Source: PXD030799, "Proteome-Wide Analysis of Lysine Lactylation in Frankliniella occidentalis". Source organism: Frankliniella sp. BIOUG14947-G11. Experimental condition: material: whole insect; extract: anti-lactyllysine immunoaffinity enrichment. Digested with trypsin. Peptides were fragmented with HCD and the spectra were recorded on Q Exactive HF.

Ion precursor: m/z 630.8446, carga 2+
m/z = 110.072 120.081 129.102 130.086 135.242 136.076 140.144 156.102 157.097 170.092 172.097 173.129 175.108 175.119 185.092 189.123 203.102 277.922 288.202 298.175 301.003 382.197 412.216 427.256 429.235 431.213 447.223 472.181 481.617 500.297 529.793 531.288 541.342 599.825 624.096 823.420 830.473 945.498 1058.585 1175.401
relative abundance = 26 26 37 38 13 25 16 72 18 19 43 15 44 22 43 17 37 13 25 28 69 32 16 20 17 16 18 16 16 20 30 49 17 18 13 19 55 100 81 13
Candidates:
* TTLDK(lac)VNELR (fairly confident, 90%)
Modifications: lactylation on K5
Precursor mass error: +2.0 ppm
Explained intensity: 45%
Observed mass: 1259.675 Da
Fragment matches: 175.12 y1; 288.20 y2; 531.29 y4; 830.47 y6; 945.50 y7; 1058.59 y8; 529.79 y8++; 203.10 b2; 431.21 b4; 185.09 b2-H2O; 298.18 b3-H2O; 175.11 a2; 429.24 int(LDK(lac))